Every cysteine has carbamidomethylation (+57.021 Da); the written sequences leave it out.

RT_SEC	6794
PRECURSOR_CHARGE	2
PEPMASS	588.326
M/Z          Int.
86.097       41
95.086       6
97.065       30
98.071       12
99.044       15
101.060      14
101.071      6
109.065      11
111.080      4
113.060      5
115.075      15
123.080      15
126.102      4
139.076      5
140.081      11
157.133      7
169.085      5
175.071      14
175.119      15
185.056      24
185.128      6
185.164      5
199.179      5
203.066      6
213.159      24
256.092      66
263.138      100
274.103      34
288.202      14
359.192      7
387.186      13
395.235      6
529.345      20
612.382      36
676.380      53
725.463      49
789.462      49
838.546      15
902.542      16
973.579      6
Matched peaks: 175.12 = y1 +R, 288.20 = y2 +L, 529.35 = y4 +QL, 676.38 = y5 +M(ox), 789.46 = y6 +I, 395.24 = y6^2+, 902.54 = y7 +L, 973.58 = y8 +A, 203.07 = b2 +DS, 274.10 = b3 +A, 387.19 = b4 +L, 612.38 = y5-CH4SO, 725.46 = y6-CH4SO, 838.55 = y7-CH4SO, 185.06 = b2-H2O, 256.09 = b3-H2O, 175.07 = a2, 359.19 = a4, 157.13 = int. AL-CO, 185.13 = int. AL, 86.10 = immonium L/I, 101.07 = immonium Q
Possible peptides:
1. DSALIM(ox)QLLR	99%
PTMs: oxidation on M6
Elemental formula: C50H90N14O16S
Explained intensity: 64%
Bonds covered: 7 of 9
Species: Chlamydomonas reinhardtii
Order taken from the database: D1-S2, Q7-L8

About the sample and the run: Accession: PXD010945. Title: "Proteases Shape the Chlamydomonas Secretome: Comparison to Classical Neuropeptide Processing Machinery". Source organism: Chlamydomonas reinhardtii. Proteins were cut into peptides with trypsin. Run on Orbitrap Fusion.